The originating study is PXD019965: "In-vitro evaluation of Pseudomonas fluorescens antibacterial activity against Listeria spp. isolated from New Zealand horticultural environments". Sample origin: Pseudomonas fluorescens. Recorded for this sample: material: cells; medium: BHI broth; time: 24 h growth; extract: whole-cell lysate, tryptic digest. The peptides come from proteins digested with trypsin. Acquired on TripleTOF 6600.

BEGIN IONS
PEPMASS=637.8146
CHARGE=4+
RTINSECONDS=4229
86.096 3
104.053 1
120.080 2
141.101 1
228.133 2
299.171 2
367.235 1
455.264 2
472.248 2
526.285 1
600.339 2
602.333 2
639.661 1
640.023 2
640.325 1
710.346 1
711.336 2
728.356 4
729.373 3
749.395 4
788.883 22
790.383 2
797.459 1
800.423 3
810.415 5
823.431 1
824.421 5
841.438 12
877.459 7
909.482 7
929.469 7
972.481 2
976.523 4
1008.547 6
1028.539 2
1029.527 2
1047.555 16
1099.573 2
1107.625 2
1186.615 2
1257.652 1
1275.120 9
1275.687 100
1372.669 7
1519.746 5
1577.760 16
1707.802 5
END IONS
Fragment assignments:
472.248: y4
600.339: y5 +K
800.423: y7 +AE
929.469: y8 +E
1028.539: y9 +V
1099.573: y10 +A
1186.615: y11 +S
1257.652: y12 +A
1372.669: y13 +D
1519.746: y14 +F
788.883: y15²⁺ +G
1707.802: y16 +M
728.356: b7
841.438: b8 +L
972.481: b9 +M
120.080: b2-H2O²⁺
710.346: b7-H2O
711.336: b7-NH3
823.431: b8-H2O
824.421: b8-NH3
86.096: L/I immonium
104.053: M immonium
Putative peptide: QKIADGDLMGFDASAVEAEKPEAR
Estimated probability: 0.99
Monoisotopic mass: 2547.2275 Da | Bonds covered: 13 of 23 | Precursor neutral mass: 2547.229 Da